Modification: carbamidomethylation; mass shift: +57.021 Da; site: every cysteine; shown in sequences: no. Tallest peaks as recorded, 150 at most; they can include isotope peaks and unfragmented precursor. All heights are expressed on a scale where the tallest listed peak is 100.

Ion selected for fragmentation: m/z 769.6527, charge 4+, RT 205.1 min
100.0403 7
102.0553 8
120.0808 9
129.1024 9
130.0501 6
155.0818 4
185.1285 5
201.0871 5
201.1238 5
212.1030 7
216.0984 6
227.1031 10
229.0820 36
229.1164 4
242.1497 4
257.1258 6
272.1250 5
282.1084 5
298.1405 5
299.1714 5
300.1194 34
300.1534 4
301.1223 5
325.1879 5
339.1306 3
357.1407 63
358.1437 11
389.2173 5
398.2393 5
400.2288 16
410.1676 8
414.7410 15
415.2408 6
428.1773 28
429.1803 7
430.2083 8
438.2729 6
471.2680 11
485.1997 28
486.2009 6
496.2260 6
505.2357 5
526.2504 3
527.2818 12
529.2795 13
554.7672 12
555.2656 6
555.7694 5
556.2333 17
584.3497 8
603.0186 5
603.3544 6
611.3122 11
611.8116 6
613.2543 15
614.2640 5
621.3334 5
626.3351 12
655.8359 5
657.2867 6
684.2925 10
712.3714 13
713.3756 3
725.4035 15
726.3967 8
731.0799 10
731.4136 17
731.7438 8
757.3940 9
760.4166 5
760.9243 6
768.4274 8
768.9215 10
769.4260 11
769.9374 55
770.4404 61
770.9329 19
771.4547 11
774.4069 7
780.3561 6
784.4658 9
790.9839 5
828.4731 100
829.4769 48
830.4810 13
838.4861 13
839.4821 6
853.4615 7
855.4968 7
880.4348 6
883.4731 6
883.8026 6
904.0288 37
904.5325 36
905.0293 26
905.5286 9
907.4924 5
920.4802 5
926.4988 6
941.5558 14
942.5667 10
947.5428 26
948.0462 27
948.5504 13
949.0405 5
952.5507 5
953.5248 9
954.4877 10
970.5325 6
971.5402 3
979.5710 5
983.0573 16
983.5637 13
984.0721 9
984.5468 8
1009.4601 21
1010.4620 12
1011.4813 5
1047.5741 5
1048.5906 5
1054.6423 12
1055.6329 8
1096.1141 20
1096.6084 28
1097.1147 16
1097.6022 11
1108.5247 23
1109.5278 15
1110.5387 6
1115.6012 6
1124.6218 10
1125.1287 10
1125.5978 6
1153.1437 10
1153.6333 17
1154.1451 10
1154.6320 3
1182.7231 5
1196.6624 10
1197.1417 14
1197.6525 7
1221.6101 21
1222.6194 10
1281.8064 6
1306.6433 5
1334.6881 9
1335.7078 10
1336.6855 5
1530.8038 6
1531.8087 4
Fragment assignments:
* 828.47 = y8
* 357.14 = b4
* 829.48 = y8 13C
* 904.03 = y17^2+
* 904.53 = y17^2+ 13C
* 229.08 = b2
* 300.12 = b3
* 1096.61 = y21^2+ 13C
* 428.18 = b5
* 485.20 = b6
* 948.05 = y18^2+ 13C
* 905.03 = y17^2+ 13C2
* 947.54 = y18^2+
* 1096.11 = y21^2+
* 731.41 = y7
* 556.23 = b7
* 1097.11 = y21^2+ 13C2
* 983.06 = y19^2+
* 400.23 = y4
* 613.25 = b8
* 414.74 = y8^2+
* 941.56 = y9
* 983.56 = y19^2+ 13C
* 830.48 = y8 13C2
* 948.55 = y18^2+ 13C2
* 1054.64 = y10
* 358.14 = b4 13C
* 471.27 = y5
* 227.10 = int. PE
* 1124.62 = y22^2+
* 684.29 = b9
* 1153.14 = y23^2+
* 1125.13 = y22^2+ 13C
* 1196.66 = y24^2+
* 942.57 = y9 13C
* 731.08 = y21^3+
* 905.53 = y17^2+ 13C3
* 984.07 = y19^2+ 13C2
* 120.08 = immonium F
* 410.17 = b5-H2O
* 102.06 = immonium E
* 584.35 = y6
* 212.10 = int. GGP
* 100.04 = b1
* 855.50 = y16^2+
* 429.18 = b5 13C
* 1115.60 = y22-H2O^2+
* 883.47 = y28^3+
* 486.20 = b6 13C
* 883.80 = y28^3+ 13C
* 415.24 = y8^2+ 13C
* 1281.81 = y12
* 216.10 = int. GAS
* 257.13 = int. AGAG
* 603.35 = y17^3+ 13C
* 1011.48 = b23^2+
* 201.09 = a2
* 272.13 = a3
* 201.12 = int. EV-CO
* 301.12 = b3 13C
* 282.11 = b3-H2O
* 603.02 = y17^3+
* 790.98 = y15^2+
* 1182.72 = y11
* 298.14 = int. PEA
* 1047.57 = y20^2+
* 185.13 = int. LA
* 229.12 = int. EV
* 155.08 = int. GP
* 300.15 = int. AEV
* 526.25 = int. PEAEV
* 339.13 = b4-H2O
Match: (+42.01)-GEAGAGAGASGGPEASPEAEVVKLLPFLAPGAR
Confidence in the match: 99%
Theoretical neutral mass: 3074.5673 Da | Mass error: +4.7 ppm | Explained intensity: 58% | Species: Homo sapiens | Precursor neutral mass: 3074.582 Da | Order taken from the database: A19-V21, P30-R33

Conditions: The sample under study is from Homo sapiens. Conditions of this sample: material: prostate tissue, FFPE radical prostatectomy; extract: whole cell protein extract, FASP digest; method: super-SILAC spike-in, SAX fractionation, Q Exactive. Digest: trypsin. Ions fragmented via HCD.